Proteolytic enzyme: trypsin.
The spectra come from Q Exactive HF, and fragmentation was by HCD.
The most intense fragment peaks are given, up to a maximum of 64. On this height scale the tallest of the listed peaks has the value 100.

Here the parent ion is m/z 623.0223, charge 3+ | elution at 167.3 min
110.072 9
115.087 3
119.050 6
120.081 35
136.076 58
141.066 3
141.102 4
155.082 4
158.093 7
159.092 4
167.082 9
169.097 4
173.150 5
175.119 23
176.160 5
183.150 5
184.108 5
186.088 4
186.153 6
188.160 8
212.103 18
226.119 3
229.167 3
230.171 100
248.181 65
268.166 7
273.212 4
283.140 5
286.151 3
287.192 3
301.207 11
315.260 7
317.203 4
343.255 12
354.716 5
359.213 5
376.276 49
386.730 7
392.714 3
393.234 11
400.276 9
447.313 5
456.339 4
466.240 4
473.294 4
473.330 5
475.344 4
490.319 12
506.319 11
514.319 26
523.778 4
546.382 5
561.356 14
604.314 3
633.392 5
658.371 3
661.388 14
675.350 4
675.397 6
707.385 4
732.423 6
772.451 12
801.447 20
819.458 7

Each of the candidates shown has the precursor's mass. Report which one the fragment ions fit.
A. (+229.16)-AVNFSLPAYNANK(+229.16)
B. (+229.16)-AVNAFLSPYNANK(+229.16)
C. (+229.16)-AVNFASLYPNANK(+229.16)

Candidate C: (+229.16)-AVNFASLYPNANK(+229.16). Matched b and y ions: 8 for A, 8 for B and 12 for C.

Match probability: 99%
Ions assigned: 376.276 y1 +K(+229.16), 490.319 y2 +N, 561.356 y3 +A, 675.397 y4 +N, 772.451 y5 +P, 386.730 y5^2, 301.207 b1 +(+229.16)-A, 400.276 b2 +V, 514.319 b3 +N, 661.388 b4 +F, 732.423 b5 +A, 819.458 b6 +S, 473.294 y2-17, 658.371 y4-17, 801.447 b6-18, 273.212 a1, 633.392 a4, 158.093 int NA-28, 184.108 int PN-28, 186.088 int NA, 212.103 int PN, 283.140 int PNA, 120.081 imm(F), 136.076 imm(Y), 230.171 cleaved tag